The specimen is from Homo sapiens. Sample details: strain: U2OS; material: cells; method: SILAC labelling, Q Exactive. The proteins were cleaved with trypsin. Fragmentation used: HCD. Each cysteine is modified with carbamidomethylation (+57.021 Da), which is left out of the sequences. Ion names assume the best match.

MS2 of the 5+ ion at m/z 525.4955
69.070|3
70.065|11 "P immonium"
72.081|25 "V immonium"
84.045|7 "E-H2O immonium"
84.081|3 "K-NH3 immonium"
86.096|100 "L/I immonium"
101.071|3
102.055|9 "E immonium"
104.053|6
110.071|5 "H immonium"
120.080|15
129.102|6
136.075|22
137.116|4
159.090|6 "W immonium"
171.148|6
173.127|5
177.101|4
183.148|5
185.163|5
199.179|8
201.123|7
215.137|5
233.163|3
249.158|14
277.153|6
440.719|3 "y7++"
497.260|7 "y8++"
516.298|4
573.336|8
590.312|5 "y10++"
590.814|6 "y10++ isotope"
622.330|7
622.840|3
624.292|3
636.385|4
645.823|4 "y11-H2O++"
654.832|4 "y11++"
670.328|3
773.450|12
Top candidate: LNTHVKPLIWIESVIEKHSHSR (weak)
Neutral mass: 2622.441 Da